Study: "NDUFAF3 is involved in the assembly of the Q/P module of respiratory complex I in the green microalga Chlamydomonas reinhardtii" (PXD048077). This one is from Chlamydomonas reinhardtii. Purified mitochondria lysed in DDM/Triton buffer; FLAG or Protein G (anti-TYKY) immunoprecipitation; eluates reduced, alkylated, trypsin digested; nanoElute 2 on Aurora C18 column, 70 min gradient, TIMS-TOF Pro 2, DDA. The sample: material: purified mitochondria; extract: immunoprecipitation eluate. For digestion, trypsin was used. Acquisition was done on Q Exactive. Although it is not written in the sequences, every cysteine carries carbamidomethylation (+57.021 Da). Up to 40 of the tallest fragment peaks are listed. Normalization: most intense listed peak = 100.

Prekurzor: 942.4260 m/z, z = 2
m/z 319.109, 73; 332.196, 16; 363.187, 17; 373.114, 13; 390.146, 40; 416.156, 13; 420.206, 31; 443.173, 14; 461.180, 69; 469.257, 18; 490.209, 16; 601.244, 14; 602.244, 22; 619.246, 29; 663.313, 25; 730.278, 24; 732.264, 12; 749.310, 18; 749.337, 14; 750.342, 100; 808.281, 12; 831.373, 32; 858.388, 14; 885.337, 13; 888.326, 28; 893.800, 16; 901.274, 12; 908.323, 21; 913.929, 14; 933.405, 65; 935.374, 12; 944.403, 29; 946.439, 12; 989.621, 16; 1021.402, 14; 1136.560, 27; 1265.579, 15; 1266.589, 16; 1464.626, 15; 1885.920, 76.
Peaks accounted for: 319.109 = b3 | 363.187 = y3 | 390.146 = b4 | 416.156 = int GWGN[Deamidated] | 420.206 = y4 | 443.173 = b5-H2O | 461.180 = b5 | 601.244 = b7-H2O | 619.246 = b7 | 663.313 = y6 | 730.278 = b8-H2O | 750.342 = y7 | 908.323 = b9 | 933.405 = prec-H2O²⁺ | 1021.402 = b10 | 1136.560 = y10 | 1265.579 = y11 | 1266.589 = y11 M+1 | 1464.626 = b14
Candidates:
1. SCAAAGTECLISGWGN[Deamidated]TK | about even, 50%